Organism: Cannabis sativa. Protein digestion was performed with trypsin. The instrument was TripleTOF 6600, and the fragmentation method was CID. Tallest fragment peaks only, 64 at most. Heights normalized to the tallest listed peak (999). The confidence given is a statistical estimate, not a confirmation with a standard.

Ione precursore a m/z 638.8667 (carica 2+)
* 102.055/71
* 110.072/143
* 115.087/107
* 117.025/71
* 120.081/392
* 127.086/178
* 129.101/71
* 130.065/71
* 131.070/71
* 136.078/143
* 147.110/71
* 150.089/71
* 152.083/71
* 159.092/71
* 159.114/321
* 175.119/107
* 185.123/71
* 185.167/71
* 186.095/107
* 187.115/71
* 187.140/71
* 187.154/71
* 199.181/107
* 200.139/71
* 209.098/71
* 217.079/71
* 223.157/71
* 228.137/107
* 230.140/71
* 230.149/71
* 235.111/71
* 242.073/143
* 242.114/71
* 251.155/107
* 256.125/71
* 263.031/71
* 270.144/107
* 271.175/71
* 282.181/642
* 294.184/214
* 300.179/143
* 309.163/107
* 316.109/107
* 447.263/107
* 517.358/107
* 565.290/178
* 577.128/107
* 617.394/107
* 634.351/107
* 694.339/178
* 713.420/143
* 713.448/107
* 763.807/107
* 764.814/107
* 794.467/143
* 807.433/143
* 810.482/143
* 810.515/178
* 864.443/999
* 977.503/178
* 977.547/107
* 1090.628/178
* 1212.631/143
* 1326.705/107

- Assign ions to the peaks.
  y8 (864.443), b3-H2O (282.181), imm(F) (120.081), a2 (159.114), y2 (294.184), y5 (565.290), y6 (694.339), y10 (1090.628), y7 (807.433), y9 (977.547), imm(E) (102.055), y1-H2O (129.101), y1 (147.110)

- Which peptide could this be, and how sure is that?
    VSLIGIEGDVFK, 99%